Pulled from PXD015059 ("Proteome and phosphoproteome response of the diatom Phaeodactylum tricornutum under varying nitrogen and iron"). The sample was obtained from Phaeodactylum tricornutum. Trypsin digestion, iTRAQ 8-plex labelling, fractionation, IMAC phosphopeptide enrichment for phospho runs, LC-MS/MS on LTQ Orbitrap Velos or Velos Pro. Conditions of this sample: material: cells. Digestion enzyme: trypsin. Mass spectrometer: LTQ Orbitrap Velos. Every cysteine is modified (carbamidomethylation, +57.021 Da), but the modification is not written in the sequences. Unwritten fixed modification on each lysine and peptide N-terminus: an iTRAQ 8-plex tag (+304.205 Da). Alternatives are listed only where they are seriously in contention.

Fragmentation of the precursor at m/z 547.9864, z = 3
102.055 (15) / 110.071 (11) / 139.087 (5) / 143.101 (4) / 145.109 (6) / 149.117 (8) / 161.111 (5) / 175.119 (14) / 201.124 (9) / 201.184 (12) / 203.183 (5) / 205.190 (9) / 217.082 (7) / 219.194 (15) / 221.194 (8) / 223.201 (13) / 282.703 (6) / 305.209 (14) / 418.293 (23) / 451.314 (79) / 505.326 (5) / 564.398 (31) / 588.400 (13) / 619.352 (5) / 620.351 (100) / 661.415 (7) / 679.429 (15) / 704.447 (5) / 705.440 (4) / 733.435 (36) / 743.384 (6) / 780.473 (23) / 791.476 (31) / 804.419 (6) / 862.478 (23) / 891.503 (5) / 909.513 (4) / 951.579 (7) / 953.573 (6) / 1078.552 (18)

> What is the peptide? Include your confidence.
LSDIQ[Deamidated]TDLK (99%)

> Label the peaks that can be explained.
internal-TD at 217.08, y2++ at 282.70, tag ion at 305.21, b1 at 418.29, y1 at 451.31, b2 at 505.33, y2 at 564.40, b3 at 620.35, y3-H2O at 661.42, y3 at 679.43, a4 at 705.44, b4 at 733.44, y4 at 780.47, b5 at 862.48, y5-H2O at 891.50, y5 at 909.51, b7 at 1078.55

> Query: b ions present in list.
b1, b2, b3, b4, b5 and b7.

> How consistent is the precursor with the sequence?
Computed m/z 547.9888, giving -4.4 ppm error.